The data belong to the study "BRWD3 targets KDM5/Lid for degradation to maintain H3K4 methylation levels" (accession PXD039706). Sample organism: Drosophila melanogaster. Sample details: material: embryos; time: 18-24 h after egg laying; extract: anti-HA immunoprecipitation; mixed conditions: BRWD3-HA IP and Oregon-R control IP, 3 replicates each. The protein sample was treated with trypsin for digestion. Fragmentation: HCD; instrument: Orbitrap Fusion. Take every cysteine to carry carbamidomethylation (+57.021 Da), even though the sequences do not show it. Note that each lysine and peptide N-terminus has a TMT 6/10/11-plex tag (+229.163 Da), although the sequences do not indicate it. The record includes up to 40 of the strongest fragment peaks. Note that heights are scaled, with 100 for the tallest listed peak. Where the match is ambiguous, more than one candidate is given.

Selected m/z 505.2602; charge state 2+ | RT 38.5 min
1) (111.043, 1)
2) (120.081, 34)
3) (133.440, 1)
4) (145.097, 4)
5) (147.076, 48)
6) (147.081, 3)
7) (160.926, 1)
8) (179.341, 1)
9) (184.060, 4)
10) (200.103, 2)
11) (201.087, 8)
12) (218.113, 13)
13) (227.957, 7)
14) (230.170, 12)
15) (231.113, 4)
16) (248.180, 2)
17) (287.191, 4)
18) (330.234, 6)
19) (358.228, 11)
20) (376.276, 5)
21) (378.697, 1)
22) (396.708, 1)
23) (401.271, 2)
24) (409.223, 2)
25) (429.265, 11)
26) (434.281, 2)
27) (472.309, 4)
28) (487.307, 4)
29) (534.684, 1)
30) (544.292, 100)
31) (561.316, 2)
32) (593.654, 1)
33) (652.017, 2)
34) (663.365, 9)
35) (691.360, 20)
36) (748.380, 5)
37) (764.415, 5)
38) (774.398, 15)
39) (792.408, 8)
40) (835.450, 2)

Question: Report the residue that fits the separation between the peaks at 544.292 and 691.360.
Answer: The residue matching the gap of 147.068 is phenylalanine (F), residue mass 147.068.

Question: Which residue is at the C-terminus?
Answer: Q, glutamine.

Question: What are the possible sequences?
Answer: GAADFTAQ (prob. 0.99)

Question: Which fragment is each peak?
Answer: 120.081 = Imm-F | 147.076 = y1 | 200.103 = y2-H2O | 201.087 = y2-NH3 | 218.113 = y2 | 230.170 = cleaved tag | 287.191 = b1 | 330.234 = a2 | 358.228 = b2 | 401.271 = a3 | 429.265 = b3 | 544.292 = b4 | 663.365 = a5 | 691.360 = b5 | 764.415 = a6 | 774.398 = b6-H2O | 792.408 = b6

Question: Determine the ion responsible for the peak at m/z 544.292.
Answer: The signal at m/z 544.292 is annotated b4: the first 4 residues (GAAD), charge 1+.

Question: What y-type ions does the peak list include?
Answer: y1 and y2.